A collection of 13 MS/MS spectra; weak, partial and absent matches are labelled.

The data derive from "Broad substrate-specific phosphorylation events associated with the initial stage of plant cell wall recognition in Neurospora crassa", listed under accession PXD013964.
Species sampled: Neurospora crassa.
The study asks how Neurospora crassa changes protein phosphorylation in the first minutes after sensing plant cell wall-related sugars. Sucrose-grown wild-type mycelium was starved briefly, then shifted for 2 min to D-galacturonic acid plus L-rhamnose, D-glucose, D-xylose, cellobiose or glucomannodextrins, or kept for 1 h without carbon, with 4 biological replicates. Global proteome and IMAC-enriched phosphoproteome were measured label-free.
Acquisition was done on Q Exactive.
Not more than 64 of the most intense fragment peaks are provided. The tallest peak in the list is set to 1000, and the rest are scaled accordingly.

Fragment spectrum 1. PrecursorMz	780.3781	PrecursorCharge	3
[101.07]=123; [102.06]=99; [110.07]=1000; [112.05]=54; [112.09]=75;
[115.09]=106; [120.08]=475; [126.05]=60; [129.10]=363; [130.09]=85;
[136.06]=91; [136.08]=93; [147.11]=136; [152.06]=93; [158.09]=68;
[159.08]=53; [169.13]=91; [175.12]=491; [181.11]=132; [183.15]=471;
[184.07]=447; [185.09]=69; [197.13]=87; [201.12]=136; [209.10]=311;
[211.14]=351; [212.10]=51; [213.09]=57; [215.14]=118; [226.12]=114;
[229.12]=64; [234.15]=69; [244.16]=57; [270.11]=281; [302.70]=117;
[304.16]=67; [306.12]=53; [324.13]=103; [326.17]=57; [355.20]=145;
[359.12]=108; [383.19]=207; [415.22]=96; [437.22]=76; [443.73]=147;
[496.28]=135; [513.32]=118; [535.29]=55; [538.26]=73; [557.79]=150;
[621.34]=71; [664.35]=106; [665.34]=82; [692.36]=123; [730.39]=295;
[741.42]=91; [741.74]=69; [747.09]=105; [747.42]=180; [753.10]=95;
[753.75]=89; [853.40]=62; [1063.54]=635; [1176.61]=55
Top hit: none found

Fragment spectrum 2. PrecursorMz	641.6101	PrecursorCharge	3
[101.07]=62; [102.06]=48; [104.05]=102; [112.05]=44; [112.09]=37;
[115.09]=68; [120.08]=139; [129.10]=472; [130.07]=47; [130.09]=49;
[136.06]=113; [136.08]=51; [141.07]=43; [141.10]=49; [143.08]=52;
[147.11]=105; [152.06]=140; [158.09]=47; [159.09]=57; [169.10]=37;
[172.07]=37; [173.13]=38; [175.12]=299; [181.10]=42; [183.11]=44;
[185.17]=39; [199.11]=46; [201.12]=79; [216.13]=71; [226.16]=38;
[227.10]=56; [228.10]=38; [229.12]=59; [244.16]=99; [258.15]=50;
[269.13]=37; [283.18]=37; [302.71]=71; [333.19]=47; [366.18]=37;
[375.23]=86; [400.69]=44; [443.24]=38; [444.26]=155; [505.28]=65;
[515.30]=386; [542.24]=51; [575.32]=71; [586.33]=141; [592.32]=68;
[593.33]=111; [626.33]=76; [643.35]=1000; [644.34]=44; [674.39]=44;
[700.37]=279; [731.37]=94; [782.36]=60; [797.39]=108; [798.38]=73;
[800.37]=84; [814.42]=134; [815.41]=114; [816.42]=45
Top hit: SKGWGGASS[+79.9663]LNGGAAS[+79.9663]SLR (0.70); or SKGWGGAS[+79.9663]SLNGGAAS[+79.9663]SLR (0.15); or SKGWGGASS[+79.9663]LNGGAASS[+79.9663]LR (0.10)
Same sequence; the site is what is uncertain.
Ion assignments, taking the likeliest candidate: 112.09 -> immonium R-NH3; 115.09 -> internal-AA-CO; 143.08 -> internal-AA; 158.09 -> y1-NH3; 159.09 -> immonium W; 172.07 -> internal-NG; 173.13 -> internal-SL-CO; 175.12 -> y1; 183.11 -> internal-SL-H2O; 199.11 -> b2-NH3; 201.12 -> internal-SL; 216.13 -> b2; 258.15 -> y5-H3PO4^2+; 366.18 -> b8^2+; 375.23 -> y3; 400.69 -> b9-H3PO4^2+; 444.26 -> y4-H3PO4; 515.30 -> y5-H3PO4; 542.24 -> y4; 586.33 -> y6-H3PO4; 626.33 -> b7-H2O; 643.35 -> y7-H3PO4; 644.34 -> b7; 700.37 -> y8-H3PO4; 731.37 -> b8; 798.38 -> y8; 800.37 -> b9-H3PO4; 814.42 -> y9-H3PO4

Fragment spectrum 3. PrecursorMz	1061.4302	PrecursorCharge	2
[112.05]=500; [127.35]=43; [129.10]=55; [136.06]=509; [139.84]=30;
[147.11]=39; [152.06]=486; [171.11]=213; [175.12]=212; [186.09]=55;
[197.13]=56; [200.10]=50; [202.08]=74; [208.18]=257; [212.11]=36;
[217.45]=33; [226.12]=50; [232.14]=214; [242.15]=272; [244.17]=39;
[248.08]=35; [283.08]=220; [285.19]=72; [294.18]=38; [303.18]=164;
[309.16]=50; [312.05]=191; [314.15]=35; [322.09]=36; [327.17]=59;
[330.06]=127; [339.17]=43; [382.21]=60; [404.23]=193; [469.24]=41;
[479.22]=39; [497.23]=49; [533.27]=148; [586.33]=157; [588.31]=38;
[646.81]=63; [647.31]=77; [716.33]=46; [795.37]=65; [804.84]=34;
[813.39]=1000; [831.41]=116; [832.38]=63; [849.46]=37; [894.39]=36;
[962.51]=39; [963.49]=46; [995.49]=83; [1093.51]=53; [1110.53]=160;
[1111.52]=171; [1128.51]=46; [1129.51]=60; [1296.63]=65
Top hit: no peptide assigned

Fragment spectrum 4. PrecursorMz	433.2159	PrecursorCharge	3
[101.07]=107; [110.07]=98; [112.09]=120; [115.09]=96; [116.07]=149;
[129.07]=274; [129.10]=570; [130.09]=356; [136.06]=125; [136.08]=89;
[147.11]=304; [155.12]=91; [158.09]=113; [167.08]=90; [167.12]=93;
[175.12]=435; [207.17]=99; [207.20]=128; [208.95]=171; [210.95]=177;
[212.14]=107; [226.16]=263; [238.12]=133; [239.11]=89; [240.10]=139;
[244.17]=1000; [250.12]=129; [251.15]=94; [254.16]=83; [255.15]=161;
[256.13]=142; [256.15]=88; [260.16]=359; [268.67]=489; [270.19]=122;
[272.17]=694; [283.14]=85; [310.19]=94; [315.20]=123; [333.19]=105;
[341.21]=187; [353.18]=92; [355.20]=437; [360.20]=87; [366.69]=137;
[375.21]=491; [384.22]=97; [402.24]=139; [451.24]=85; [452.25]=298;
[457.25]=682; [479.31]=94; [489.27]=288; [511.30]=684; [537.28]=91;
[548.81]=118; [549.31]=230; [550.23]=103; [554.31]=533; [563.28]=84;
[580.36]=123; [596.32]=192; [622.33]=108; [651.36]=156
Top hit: VSS[+79.9663]VPPPPPGQR (0.60); or VS[+79.9663]SVPPPPPGQR (0.40)
Same sequence; the site is what is uncertain.
Ion assignments, taking the likeliest candidate: 101.07 -> immonium Q; 112.09 -> immonium R-NH3; 158.09 -> y1-NH3; 175.12 -> y1; 256.13 -> b3-H3PO4; 283.14 -> internal-PGQ; 355.20 -> b4-H3PO4; 360.20 -> y3; 452.25 -> b5-H3PO4; 457.25 -> y4; 537.28 -> y5-NH3; 549.31 -> b6-H3PO4; 550.23 -> b5; 554.31 -> y5; 651.36 -> y6

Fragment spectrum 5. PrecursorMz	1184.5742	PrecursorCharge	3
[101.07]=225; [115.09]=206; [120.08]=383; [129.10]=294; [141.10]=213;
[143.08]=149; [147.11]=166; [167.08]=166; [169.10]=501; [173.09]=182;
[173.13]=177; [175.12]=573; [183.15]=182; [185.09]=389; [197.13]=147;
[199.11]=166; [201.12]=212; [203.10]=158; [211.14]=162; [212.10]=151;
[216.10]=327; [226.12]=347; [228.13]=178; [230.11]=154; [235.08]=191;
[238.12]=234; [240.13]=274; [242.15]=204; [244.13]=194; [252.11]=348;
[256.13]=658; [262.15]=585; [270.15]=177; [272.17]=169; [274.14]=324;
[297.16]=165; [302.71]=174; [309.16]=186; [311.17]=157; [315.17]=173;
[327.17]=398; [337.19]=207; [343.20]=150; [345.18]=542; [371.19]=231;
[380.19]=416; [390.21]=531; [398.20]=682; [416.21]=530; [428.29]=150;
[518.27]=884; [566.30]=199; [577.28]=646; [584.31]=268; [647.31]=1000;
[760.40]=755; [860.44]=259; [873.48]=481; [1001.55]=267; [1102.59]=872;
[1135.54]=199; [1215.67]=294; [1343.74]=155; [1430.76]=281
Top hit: no confident match

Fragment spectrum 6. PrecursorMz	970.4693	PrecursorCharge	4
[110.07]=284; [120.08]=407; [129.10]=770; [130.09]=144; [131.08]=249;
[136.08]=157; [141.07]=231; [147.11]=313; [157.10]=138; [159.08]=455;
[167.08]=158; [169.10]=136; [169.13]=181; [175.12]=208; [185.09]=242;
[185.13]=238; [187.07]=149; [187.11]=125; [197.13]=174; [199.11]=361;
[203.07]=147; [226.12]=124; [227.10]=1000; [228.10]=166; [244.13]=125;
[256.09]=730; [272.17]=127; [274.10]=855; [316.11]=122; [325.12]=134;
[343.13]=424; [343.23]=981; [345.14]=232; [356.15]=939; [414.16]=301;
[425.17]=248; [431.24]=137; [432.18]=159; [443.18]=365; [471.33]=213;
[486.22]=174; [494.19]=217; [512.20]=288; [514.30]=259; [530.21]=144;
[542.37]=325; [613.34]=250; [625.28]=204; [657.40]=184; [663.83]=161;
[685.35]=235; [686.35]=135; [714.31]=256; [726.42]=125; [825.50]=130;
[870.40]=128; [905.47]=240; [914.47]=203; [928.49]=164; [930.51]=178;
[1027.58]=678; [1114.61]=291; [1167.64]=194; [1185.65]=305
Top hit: unassigned

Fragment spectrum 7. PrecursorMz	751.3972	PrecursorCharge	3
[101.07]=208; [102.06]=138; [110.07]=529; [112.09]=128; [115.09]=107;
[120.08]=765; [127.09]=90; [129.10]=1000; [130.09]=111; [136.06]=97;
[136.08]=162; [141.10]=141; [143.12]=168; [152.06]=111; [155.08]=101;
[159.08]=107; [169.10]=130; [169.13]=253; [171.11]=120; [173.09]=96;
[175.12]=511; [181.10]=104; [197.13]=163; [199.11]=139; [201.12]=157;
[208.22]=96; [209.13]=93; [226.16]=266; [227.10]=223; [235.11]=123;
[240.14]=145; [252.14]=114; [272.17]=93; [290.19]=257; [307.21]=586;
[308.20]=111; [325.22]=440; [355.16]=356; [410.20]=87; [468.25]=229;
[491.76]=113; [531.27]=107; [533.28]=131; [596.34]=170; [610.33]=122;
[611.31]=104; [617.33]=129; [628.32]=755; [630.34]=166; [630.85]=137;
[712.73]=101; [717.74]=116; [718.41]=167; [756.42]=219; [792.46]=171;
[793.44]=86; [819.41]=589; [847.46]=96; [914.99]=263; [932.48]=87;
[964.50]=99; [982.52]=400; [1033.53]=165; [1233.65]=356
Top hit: KPVPEQLKPAT[+79.9663]PEKPPMQR as its M+1 isotope (0.99)
Chemical formula: C97H164N27O30PS | Cleavages seen: 8 of 18
Ion assignments: 101.07 -> immonium Q; 102.06 -> immonium E; 112.09 -> immonium R-NH3; 175.12 -> y1; 209.13 -> b2-NH3; 226.16 -> b2; 307.21 -> b3-H2O; 308.20 -> b3-NH3; 325.22 -> b3; 355.16 -> internal-PEQ; 468.25 -> internal-PEQL; 491.76 -> y8^2+; 531.27 -> y4; 533.28 -> y9-H3PO4^2+; 596.34 -> internal-PEQLK; 617.33 -> y11-H3PO4^2+; 628.32 -> y5; 718.41 -> parent-H3PO4^3+; 756.42 -> y6; 792.46 -> b7; 914.99 -> y16-H3PO4^2+; 964.50 -> y8-H2O; 982.52 -> y8; 1233.65 -> y11-H3PO4

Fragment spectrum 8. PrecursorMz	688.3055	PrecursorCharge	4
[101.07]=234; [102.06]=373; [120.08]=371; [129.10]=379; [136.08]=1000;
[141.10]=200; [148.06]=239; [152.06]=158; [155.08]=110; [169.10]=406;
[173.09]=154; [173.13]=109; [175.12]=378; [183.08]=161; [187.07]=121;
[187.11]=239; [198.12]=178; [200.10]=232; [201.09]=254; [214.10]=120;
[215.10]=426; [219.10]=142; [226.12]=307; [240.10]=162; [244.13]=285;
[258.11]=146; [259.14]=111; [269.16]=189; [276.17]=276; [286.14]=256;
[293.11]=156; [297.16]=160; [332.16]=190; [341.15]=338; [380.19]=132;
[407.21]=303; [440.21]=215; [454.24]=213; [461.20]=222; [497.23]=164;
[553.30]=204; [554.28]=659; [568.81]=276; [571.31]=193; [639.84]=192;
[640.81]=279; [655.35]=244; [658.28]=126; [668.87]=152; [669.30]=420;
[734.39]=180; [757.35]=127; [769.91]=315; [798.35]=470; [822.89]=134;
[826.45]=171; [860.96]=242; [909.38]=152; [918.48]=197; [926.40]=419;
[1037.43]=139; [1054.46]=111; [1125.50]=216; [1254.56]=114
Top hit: VDAATLPAYEAGS[+79.9663]VAEAQQEDFMTR (0.75); or VDAAT[+79.9663]LPAYEAGSVAEAQQEDFMTR (0.15)
Same sequence; the site is what is uncertain.
Ion assignments, taking the likeliest candidate: 101.07 -> immonium Q; 102.06 -> immonium E; 120.08 -> immonium F; 136.08 -> immonium Y; 141.10 -> internal-PA-CO; 155.08 -> internal-AT-H2O; 169.10 -> internal-PA; 173.09 -> internal-AT; 175.12 -> y1; 183.08 -> internal-EA-H2O; 187.07 -> internal-DA; 187.11 -> a2; 200.10 -> internal-AQ; 201.09 -> internal-EA; 215.10 -> b2; 226.12 -> internal-AAT-H2O; 240.10 -> internal-QE-H2O; 244.13 -> internal-AAT; 258.11 -> internal-QE; 259.14 -> y2-NH3; 276.17 -> y2; 286.14 -> b3; 293.11 -> internal-YE; 332.16 -> internal-PAY; 407.21 -> y3; 440.21 -> b5-H2O; 461.20 -> internal-PAYE; 553.30 -> b6-H2O; 554.28 -> y4; 571.31 -> b6; 669.30 -> y5; 798.35 -> y6; 909.38 -> y7-NH3; 926.40 -> y7; 1037.43 -> y8-NH3; 1054.46 -> y8; 1125.50 -> y9; 1254.56 -> y10

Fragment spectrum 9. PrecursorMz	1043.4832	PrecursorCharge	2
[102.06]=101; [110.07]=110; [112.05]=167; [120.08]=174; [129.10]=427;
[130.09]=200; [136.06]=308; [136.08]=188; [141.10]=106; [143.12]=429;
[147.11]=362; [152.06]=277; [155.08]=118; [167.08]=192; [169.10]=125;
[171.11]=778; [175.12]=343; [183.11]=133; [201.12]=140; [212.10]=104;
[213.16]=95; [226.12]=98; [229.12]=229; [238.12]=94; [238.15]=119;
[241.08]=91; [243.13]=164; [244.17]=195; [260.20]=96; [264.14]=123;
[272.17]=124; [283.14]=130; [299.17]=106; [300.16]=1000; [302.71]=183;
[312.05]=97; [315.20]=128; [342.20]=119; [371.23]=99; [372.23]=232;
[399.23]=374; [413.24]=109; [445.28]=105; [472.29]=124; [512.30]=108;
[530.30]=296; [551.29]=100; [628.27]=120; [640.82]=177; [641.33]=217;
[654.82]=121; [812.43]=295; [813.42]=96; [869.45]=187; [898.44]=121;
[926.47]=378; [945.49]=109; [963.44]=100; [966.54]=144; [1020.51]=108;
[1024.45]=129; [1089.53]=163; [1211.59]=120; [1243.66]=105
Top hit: none found

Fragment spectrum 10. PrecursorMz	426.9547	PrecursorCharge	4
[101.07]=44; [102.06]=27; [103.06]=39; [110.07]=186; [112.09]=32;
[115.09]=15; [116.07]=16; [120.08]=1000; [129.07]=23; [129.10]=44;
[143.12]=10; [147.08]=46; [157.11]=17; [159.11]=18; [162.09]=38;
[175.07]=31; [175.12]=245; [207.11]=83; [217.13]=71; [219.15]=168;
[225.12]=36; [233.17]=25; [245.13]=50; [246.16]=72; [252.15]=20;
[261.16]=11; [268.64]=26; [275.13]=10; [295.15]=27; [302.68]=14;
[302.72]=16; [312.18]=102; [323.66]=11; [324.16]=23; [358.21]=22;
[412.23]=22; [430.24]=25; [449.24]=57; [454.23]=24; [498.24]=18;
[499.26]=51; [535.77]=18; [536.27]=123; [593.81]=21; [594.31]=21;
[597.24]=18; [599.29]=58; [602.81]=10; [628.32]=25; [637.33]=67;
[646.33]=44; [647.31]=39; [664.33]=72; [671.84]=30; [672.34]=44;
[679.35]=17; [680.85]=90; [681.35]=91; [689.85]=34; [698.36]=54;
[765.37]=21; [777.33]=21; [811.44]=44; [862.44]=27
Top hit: VFSSVRS[+79.9663]PTQSHHR (0.70); or VFSS[+79.9663]VRSPTQSHHR (0.20); or VFS[+79.9663]SVRSPTQSHHR (0.10)
Same sequence; the site is what is uncertain.
Ion assignments, taking the likeliest candidate: 101.07 -> immonium Q; 110.07 -> immonium H; 112.09 -> immonium R-NH3; 120.08 -> immonium F; 147.08 -> internal-SS-CO; 157.11 -> y1-H2O; 175.07 -> internal-SS; 175.12 -> y1; 219.15 -> a2; 225.12 -> y3^2+; 268.64 -> y4^2+; 275.13 -> internal-HH; 295.15 -> y2-NH3; 312.18 -> y2; 323.66 -> y5-H2O^2+; 324.16 -> y5-NH3^2+; 430.24 -> internal-SSVR; 449.24 -> y3; 536.27 -> y4; 593.81 -> y10-H3PO4^2+; 594.31 -> y10-H3PO4^2+ isotope; 637.33 -> y11-H3PO4^2+; 647.31 -> y5-NH3; 664.33 -> y5; 680.85 -> y12-H3PO4^2+; 681.35 -> y12-H3PO4^2+ isotope; 765.37 -> y6; 862.44 -> y7

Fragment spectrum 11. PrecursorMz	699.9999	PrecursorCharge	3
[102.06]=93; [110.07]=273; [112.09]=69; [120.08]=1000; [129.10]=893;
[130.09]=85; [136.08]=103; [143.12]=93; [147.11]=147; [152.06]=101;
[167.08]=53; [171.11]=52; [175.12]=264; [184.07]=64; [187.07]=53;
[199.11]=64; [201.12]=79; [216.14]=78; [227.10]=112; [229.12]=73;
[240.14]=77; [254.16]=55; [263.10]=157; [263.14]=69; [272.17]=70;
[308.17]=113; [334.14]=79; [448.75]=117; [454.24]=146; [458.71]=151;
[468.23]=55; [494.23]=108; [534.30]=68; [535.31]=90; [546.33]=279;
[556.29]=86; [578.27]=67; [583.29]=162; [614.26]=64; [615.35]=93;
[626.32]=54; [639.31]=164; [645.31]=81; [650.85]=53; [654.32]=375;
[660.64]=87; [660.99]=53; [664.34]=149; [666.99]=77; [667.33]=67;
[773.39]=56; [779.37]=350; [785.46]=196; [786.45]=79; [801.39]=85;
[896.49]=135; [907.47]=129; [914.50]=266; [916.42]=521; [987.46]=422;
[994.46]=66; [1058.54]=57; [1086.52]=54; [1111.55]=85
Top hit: RPAEEAFDAVEGLS[+79.9663]PSSKK (0.98)
Chemical formula: C87H141N24O34P | Cleavages seen: 10 of 18
Ion assignments: 102.06 -> immonium E; 112.09 -> immonium R-NH3; 120.08 -> immonium F; 129.10 -> y1-H2O; 130.09 -> y1-NH3; 143.12 -> internal-AV-CO; 147.11 -> y1; 171.11 -> internal-AV; 187.07 -> internal-DA; 201.12 -> internal-VE-CO; 216.14 -> y4-H2O^2+; 229.12 -> internal-VE; 254.16 -> b2; 263.10 -> internal-FD; 308.17 -> b3-NH3; 334.14 -> internal-AFD; 454.24 -> b4; 458.71 -> b8^2+; 494.23 -> b9^2+; 546.33 -> y5; 583.29 -> b5; 615.35 -> y6-H3PO4; 626.32 -> a6; 654.32 -> b6; 667.33 -> parent-H3PO4^3+; 773.39 -> a7; 785.46 -> y8-H3PO4; 786.45 -> y8-H3PO4 isotope; 801.39 -> b7; 914.50 -> y9-H3PO4; 916.42 -> b8; 987.46 -> b9; 994.46 -> y9-H2O; 1058.54 -> a10; 1086.52 -> b10; 1111.55 -> y10

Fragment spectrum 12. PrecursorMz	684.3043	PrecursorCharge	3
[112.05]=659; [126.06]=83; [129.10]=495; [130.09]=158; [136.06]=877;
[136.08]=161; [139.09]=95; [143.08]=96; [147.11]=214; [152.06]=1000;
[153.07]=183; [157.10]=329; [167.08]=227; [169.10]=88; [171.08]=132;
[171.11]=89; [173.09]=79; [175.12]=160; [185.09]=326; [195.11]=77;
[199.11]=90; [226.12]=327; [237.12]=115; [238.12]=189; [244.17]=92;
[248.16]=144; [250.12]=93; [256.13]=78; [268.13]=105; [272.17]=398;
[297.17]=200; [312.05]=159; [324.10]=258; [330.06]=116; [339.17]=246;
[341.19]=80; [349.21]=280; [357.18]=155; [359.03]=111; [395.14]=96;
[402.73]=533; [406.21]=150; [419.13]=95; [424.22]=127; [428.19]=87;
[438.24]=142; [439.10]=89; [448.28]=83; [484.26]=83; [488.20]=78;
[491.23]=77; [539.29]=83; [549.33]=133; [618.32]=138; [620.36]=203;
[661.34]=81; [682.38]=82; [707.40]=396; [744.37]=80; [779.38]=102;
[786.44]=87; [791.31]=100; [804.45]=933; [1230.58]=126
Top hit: GVS[+79.9663]PTPSATS[+79.9663]TTPSATVTTK (0.35); or GVS[+79.9663]PTPSAT[+79.9663]STTPSATVTTK (0.15); or GVS[+79.9663]PTPS[+79.9663]ATSTTPSATVTTK (0.15); or GVS[+79.9663]PTPSATSTT[+79.9663]PSATVTTK (0.10)
Same sequence; the site is what is uncertain.
Ion assignments, taking the likeliest candidate: 129.10 -> a2; 130.09 -> y1-NH3; 139.09 -> b2-H2O; 147.11 -> y1; 157.10 -> b2; 226.12 -> b3-H3PO4; 238.12 -> internal-PSA-H2O; 248.16 -> y2; 256.13 -> internal-PSA; 324.10 -> b3; 349.21 -> y3; 357.18 -> internal-TPSA; 402.73 -> y8^2+; 424.22 -> b5-H3PO4; 448.28 -> y4; 549.33 -> y5; 620.36 -> y6; 707.40 -> y7; 786.44 -> y8-H2O; 804.45 -> y8

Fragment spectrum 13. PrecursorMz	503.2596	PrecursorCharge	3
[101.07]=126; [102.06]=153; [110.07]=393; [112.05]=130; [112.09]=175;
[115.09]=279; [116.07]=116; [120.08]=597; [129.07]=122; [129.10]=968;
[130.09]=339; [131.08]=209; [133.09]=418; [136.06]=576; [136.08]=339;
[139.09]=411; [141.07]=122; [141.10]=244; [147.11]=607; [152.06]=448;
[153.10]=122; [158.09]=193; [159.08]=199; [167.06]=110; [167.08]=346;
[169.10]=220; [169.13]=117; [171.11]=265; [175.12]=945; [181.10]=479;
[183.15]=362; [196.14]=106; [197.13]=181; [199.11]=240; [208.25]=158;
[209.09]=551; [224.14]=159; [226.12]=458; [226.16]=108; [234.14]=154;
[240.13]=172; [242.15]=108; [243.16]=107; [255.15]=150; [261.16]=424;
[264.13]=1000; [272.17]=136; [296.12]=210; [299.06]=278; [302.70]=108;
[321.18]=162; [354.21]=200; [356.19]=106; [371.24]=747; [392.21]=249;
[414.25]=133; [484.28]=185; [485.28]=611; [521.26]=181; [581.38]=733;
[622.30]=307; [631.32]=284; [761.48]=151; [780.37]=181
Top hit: S[+79.9663]PPQPAAPTPIPVR (0.90); or SPPQPAAPT[+79.9663]PIPVR (0.05)
Same sequence; the site is what is uncertain.
Chemical formula: C65H107N18O21P | Cleavages seen: 3 of 13
Ion assignments, taking the likeliest candidate: 101.07 -> immonium Q; 112.09 -> immonium R-NH3; 158.09 -> y1-NH3; 167.08 -> b2-H3PO4; 175.12 -> y1; 234.14 -> y4-NH3^2+; 240.13 -> internal-PAA; 264.13 -> b3-H3PO4; 354.21 -> y3-NH3; 371.24 -> y3; 392.21 -> b4-H3PO4; 581.38 -> y5; 631.32 -> b7-H3PO4; 761.48 -> y7-H2O